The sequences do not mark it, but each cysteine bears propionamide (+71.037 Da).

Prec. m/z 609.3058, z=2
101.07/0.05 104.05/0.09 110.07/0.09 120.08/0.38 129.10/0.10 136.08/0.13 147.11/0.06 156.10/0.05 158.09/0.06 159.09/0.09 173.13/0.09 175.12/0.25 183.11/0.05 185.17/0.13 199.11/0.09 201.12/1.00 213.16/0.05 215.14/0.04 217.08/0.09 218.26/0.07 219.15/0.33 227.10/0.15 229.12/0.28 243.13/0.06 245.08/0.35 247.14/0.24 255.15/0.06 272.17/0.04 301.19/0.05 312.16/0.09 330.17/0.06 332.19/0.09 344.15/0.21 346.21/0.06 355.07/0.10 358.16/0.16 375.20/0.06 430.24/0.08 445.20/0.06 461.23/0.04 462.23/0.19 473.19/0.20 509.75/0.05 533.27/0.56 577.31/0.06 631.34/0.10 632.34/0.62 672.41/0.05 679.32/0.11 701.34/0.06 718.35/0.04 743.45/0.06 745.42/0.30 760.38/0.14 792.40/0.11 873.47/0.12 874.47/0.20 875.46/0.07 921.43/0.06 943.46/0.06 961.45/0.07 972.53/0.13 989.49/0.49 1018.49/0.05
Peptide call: DIDELVASAER (99%)
Molecular formula: C50H84N14O21 | Calculated mass: 1216.5935 Da | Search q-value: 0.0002 | Residues the ladder does not order: D1-I2, A9-E10
Peak annotations: 175.12 y1, 375.20 y3, 462.23 y4, 533.27 y5, 632.34 y6, 745.42 y7, 874.47 y8, 989.49 y9, 229.12 b2, 344.15 b3, 473.19 b4, 158.09 y1-NH3, 201.12 a2, 185.17 internal-LV-CO, 213.16 internal-LV, 215.14 internal-EL-CO, 217.08 internal-DE-CO, 243.13 internal-EL, 245.08 internal-DE, 358.16 internal-IDE

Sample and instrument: The digestion used trypsin. Analysis was carried out on Q Exactive.